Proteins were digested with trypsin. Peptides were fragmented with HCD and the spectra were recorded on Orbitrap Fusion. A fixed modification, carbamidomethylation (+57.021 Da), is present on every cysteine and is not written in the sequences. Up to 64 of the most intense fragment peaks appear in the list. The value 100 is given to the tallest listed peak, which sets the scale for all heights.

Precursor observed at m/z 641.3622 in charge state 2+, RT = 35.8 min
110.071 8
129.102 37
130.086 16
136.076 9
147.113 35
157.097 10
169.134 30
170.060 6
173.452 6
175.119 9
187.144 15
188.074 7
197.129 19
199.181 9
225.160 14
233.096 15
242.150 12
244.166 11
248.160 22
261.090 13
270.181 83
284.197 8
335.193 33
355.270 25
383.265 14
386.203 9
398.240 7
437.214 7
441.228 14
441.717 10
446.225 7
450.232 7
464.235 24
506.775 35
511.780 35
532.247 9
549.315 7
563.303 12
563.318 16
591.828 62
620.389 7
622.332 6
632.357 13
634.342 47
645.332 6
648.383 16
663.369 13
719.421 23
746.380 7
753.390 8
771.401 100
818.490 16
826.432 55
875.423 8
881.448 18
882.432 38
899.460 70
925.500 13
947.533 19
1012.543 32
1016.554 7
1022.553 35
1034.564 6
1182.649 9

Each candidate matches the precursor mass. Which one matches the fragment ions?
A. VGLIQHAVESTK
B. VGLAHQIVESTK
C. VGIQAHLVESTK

Best fit: A
Matched b and y fragment ions: 23 for A, 16 for B and 17 for C.

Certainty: 99%
Explained peaks:
110.071: Imm-H
129.102: a2
130.086: y1-NH3
147.113: y1
157.097: b2
242.150: int. IQ
248.160: y2
270.181: b3
284.197: int. GLI
335.193: y3
355.270: a4
383.265: b4
386.203: y7^2
437.214: int. HAVE
441.228: y8-H2O^2
441.717: y8-NH3^2
446.225: y4-H2O
450.232: y8^2
464.235: y4
506.775: y9^2
563.303: y5
563.318: y10^2
591.828: y11^2
620.389: a6
632.357: parent-H2O^2
634.342: y6
648.383: b6
719.421: b7
753.390: y7-H2O
771.401: y7
818.490: b8
881.448: y8-H2O
882.432: y8-NH3
899.460: y8
947.533: b9
1012.543: y9
1016.554: b10-H2O
1034.564: b10
1182.649: y11
Probably co-isolated: MEPVYSTNITK/2 at m/z 641.82, with b2 261.090, y6 663.369, y7 826.432, y8 925.500, y9 1022.553